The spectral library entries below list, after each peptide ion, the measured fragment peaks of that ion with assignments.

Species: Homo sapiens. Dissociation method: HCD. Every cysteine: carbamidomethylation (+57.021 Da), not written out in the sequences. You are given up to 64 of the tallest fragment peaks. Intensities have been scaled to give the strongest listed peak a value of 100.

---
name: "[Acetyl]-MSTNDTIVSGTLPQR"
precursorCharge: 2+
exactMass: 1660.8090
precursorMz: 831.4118
mz: [129.103, 136.076, 143.082, 146.064, 171.076, 174.059, 175.119, 189.088, 216.098, 226.083, 226.118, 230.077, 243.080, 243.109, 243.145, 261.091, 285.116, 303.131, 305.184, 313.115, 313.160, 314.098, 316.132, 326.117, 331.125, 340.198, 342.177, 344.127, 362.138, 382.139, 382.219, 383.203, 397.135, 400.145, 400.231, 414.159, 418.157, 458.171, 465.170, 466.155, 483.184, 484.168, 501.195, 502.185, 509.253, 513.315, 519.204, 614.363, 656.231, 657.220, 671.384, 674.245, 692.254, 697.882, 740.399, 758.416, 787.328, 839.476, 857.484, 885.506, 970.569, 1006.515, 1071.618, 1186.645]
rel: [3, 6, 3, 7, 5, 11, 24, 5, 5, 4, 10, 4, 6, 9, 3, 5, 4, 3, 4, 9, 5, 4, 3, 6, 8, 3, 6, 11, 3, 4, 4, 21, 7, 4, 100, 4, 10, 4, 4, 6, 4, 10, 11, 5, 3, 26, 4, 6, 4, 4, 38, 12, 10, 3, 5, 57, 8, 6, 59, 4, 17, 5, 8, 3]
ann: [null, null, null, "a1", "int(ST-H2O)", "b1", "y1", "int(ST)", "int(TN)", null, "int(PQ)", "int(ND)", "b2-H2O", null, null, "b2", null, "int(STN)", null, "int(TND-H2O)", null, null, null, null, "int(TND)", null, null, "b3-H2O", "b3", null, "y3-H2O", "y3-NH3", null, null, "y3", null, "int(STND)", "b4-H2O", null, null, null, null, null, null, null, "y4", null, "y5", null, null, "y6", "b6-H2O", "b6", null, "y7-H2O", "y7", "b7-H2O", "y8-H2O", "y8", null, "y9", null, "y10", "y11"]
P(correct): 99%

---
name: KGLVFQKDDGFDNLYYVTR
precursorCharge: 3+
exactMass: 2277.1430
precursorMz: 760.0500
mz: [120.081, 129.102, 136.076, 157.060, 158.092, 169.097, 175.118, 177.102, 183.149, 186.123, 197.164, 200.139, 225.159, 227.102, 239.149, 259.138, 270.179, 276.134, 276.166, 281.196, 282.180, 285.192, 299.137, 299.207, 327.132, 344.181, 353.253, 358.209, 370.280, 375.233, 398.275, 417.249, 516.281, 517.354, 521.273, 538.297, 545.345, 563.244, 589.304, 604.327, 656.379, 667.328, 673.404, 675.834, 678.268, 684.336, 701.359, 711.350, 733.362, 775.409, 780.884, 789.909, 803.393, 803.887, 814.440, 911.462, 928.486, 954.398, 1043.515, 1191.586, 1247.602, 1362.647, 1477.646, 1478.671]
rel: [18, 25, 8, 3, 3, 2, 14, 2, 3, 2, 2, 2, 2, 3, 2, 10, 5, 7, 9, 8, 3, 2, 2, 6, 2, 11, 3, 3, 8, 20, 19, 2, 3, 2, 2, 52, 11, 2, 3, 3, 6, 2, 8, 9, 2, 3, 100, 2, 2, 3, 2, 2, 2, 3, 21, 2, 32, 2, 20, 2, 12, 10, 7, 5]
ann: ["F immonium", null, "Y immonium", null, "y1-NH3", "b2-NH3", "y1", null, null, "b2", null, null, null, null, null, "y2-NH3", "int(GLV)", "int(FQ)", "y2", "b3-H2O", "b3-NH3", null, "int(YY-CO)", "b3", "int(YY)", null, null, "y3-NH3", "a4", "y3", "b4", "int(GLVF)", "b9++", null, "y4-NH3", "y4", "b5", null, null, null, "b6-NH3", "b12-NH3++", "b6", "b12++", null, "y5-NH3", "y5", null, null, null, "b14-NH3++", null, null, null, "y6", "y7-NH3", "y7", null, "y8", null, "y10", null, "y12", null]
P(correct): 99%

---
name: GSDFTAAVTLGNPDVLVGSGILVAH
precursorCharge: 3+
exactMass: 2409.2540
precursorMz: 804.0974
mz: [101.071, 110.072, 120.081, 127.086, 136.076, 137.116, 143.118, 155.082, 155.127, 156.077, 159.091, 171.112, 183.149, 185.092, 185.127, 185.164, 186.087, 187.144, 197.128, 201.123, 209.103, 211.144, 212.103, 213.087, 213.160, 215.139, 226.118, 227.114, 229.117, 242.077, 242.113, 260.087, 272.159, 284.161, 284.197, 285.155, 286.156, 299.170, 312.155, 315.164, 325.186, 326.181, 400.259, 414.233, 425.236, 428.250, 439.266, 485.267, 527.319, 561.226, 609.376, 632.265, 650.277, 696.404, 716.444, 731.335, 749.340, 753.425, 852.497, 965.581, 1148.651, 1167.698, 1210.693, 1212.659]
rel: [13, 37, 66, 14, 56, 19, 22, 12, 13, 100, 16, 15, 22, 23, 43, 29, 39, 25, 19, 23, 18, 17, 16, 78, 20, 28, 18, 76, 17, 28, 23, 20, 14, 13, 16, 12, 15, 41, 43, 18, 17, 50, 13, 13, 13, 21, 33, 12, 23, 20, 16, 19, 18, 15, 37, 14, 16, 84, 32, 19, 34, 16, 20, 27]
ann: [null, "H immonium", "F immonium", null, null, null, null, null, null, "y1", null, null, null, null, null, null, null, null, null, null, "y2-H2O", null, null, null, null, null, null, "y2", null, "b3-H2O", null, "b3", "int(AVT)", null, "int(GIL)", "int(LGN)", null, null, "int(PDV)", "int(GSGI)", null, "y3", null, null, null, null, "y4", null, null, "b6-H2O", "y6", "b7-H2O", "b7", "y7", null, "b8-H2O", "b8", "y8", "y9", "y10", null, null, null, null]
P(correct): 90%

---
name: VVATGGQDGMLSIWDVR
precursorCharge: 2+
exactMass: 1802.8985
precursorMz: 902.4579
mz: [110.072, 129.102, 136.076, 159.092, 171.149, 173.092, 175.119, 199.144, 209.104, 212.103, 233.124, 243.109, 254.150, 270.181, 272.161, 274.187, 311.172, 326.207, 329.182, 344.157, 353.219, 358.136, 371.230, 373.208, 376.150, 389.214, 410.238, 415.196, 428.249, 459.183, 514.269, 530.219, 575.294, 613.334, 688.377, 700.262, 717.345, 728.358, 758.866, 759.369, 760.334, 767.868, 775.409, 785.376, 794.384, 803.388, 813.359, 831.369, 888.494, 893.466, 893.952, 898.406, 1011.489, 1019.531, 1076.555, 1173.566, 1191.583, 1302.610, 1319.639, 1376.665, 1433.682, 1534.732, 1588.744, 1605.773]
rel: [10, 4, 4, 5, 49, 11, 24, 60, 5, 5, 4, 7, 5, 24, 4, 100, 5, 6, 5, 9, 4, 6, 10, 5, 4, 28, 4, 6, 4, 10, 4, 8, 60, 4, 26, 5, 4, 5, 4, 5, 4, 5, 80, 4, 10, 10, 4, 4, 63, 4, 4, 4, 4, 17, 63, 4, 62, 5, 13, 26, 50, 23, 4, 20]
ann: [null, null, null, "W immonium", "a2", "int(AT)", "y1", "b2", null, null, null, "int(GGQ)", "int(VAT-H2O)", "b3", "int(VAT)", "y2", null, null, "int(VATG)", "int(TGGQ)", "b4-H2O", "int(GGQD)", "b4", null, null, "y3", "b5-H2O", "int(IWD)", "b5", null, "int(IWDV)", null, "y4", "b7", "y5", null, "y13++", "b8", "y14-H2O++", "y14-H2O++ isotope", null, "y14++", "y6", "b9", "y15-H2O++", "y15++", null, null, "y7", null, null, "b10-H2O", "b11-H2O", "y8", "y9", "y10-H2O", "y10", "y11-NH3", "y11", "y12", "y13", "y14", "y15-NH3", "y15"]
P(correct): 99%

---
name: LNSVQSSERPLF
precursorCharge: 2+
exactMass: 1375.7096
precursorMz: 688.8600
mz: [120.081, 129.103, 136.076, 141.066, 158.093, 159.113, 169.134, 175.119, 183.113, 183.149, 186.088, 197.129, 199.180, 200.139, 202.083, 211.108, 211.144, 213.088, 226.119, 228.135, 231.097, 241.082, 259.093, 267.146, 268.129, 268.167, 280.129, 283.140, 285.156, 297.156, 298.139, 315.167, 326.171, 351.202, 354.167, 368.230, 369.213, 372.177, 376.224, 378.214, 385.257, 389.183, 396.227, 425.204, 460.215, 473.242, 522.316, 532.325, 554.248, 621.387, 625.281, 661.368, 696.320, 748.399, 835.431, 890.558, 892.441, 945.480, 946.469, 963.490, 1001.510, 1062.559, 1124.674, 1149.592]
rel: [13, 22, 30, 11, 22, 21, 16, 21, 23, 20, 21, 15, 10, 9, 13, 35, 20, 10, 17, 76, 15, 30, 74, 9, 14, 11, 25, 11, 40, 91, 10, 47, 24, 26, 24, 18, 24, 29, 16, 15, 15, 15, 10, 10, 11, 14, 12, 25, 9, 11, 9, 17, 25, 38, 82, 15, 60, 26, 45, 100, 13, 23, 26, 37]
ann: ["F immonium", null, null, null, null, null, null, null, null, "int(PL-CO)", null, null, null, "a2", "int(NS)", "b2-NH3", "int(PL)", null, null, "b2", null, null, null, null, null, null, null, null, null, "b3-H2O", "b3-NH3", "b3", null, null, null, null, null, null, "y3", null, null, null, "b4-H2O", null, "int(SSER)", "y8-H2O++", null, "y4", null, null, null, "y5", null, "y6", "y7", null, null, "y8-H2O", "y8-NH3", "y8", "b9", "y9", null, "y10"]
P(correct): 99%